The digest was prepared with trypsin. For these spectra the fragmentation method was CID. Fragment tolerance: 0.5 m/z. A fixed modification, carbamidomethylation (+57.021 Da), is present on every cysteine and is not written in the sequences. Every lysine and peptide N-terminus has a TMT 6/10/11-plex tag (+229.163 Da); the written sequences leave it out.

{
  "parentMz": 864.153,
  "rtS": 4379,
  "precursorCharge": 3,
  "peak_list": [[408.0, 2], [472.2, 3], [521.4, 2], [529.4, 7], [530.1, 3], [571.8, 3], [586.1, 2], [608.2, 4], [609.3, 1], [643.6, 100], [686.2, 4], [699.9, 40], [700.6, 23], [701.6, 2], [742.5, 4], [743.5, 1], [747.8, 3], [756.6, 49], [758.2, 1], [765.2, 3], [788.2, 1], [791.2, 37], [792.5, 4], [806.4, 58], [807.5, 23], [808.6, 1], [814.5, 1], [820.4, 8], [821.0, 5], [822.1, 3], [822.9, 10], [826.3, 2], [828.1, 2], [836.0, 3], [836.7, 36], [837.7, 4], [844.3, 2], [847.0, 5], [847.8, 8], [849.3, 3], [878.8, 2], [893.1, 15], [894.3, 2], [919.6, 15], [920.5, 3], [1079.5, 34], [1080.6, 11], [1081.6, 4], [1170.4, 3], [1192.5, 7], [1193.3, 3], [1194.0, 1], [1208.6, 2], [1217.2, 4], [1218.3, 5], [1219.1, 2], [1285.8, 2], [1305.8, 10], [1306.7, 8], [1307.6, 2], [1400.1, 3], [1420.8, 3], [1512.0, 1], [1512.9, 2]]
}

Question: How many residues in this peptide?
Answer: Peptide length = 18 residues.

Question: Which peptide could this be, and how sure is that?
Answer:
  VKQENLDLICIPTSFQAR (99%)

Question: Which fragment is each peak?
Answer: 408.0 b3++; 472.2 b4++; 521.4 y4; 529.4 b5++; 608.2 y5; 609.3 y5 M+1; 643.6 b7++; 699.9 b8++; 756.6 b9++; 806.4 y7; 807.5 y7 M+1; 814.5 b3; 836.7 b10++; 893.1 b11++; 919.6 y8; 920.5 y8 M+1; 1079.5 y9; 1080.6 y9 M+1; 1192.5 y10; 1285.8 b7; 1305.8 y11; 1306.7 y11 M+1; 1420.8 y12

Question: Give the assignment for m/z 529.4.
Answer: The annotation at m/z 529.4 is b5++, which stands for the first 5 residues (VKQEN), charge 2+.

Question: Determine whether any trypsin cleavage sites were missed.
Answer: Missed sites: 1, after K2.

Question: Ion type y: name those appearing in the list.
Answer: y4, y5, y7, y8, y9, y10, y11 and y12.